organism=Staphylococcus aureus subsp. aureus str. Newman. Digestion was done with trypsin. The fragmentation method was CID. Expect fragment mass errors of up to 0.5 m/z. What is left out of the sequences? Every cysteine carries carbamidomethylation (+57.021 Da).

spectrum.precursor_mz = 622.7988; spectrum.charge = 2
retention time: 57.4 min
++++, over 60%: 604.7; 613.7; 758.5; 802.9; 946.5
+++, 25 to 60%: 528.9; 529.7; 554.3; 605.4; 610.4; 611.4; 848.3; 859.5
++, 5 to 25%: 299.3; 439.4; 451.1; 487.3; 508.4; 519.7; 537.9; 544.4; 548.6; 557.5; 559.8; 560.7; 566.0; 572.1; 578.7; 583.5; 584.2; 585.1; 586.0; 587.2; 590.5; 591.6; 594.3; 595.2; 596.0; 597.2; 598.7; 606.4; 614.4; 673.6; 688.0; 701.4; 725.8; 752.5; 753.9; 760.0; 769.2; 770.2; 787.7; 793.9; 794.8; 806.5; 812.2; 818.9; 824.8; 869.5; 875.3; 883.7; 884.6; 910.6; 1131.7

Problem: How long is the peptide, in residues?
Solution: Residues: 11.

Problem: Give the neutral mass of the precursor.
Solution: From (m/z − 1.00728) × 2 we get 1243.583 Da.

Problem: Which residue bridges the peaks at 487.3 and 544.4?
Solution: The gap equals 57.1 and corresponds to glycine (G), which has a residue mass of 57.0.

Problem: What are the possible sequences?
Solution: {"LGQSTGFDYTR": "99%"}

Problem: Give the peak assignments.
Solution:
299.3  b3
439.4  y3
487.3  b5
537.9  y9++
544.4  b6
554.3  y4
613.7  prec-H2O++
673.6  b7-H2O
701.4  y5
758.5  y6
806.5  b8
859.5  y7
946.5  y8
1131.7  y10

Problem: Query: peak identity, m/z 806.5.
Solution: The peak at m/z 806.5 is b8: the first 8 residues (LGQSTGFD), charge 1+.

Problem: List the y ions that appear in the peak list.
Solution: y3, y4, y5, y6, y7, y8, y9 and y10.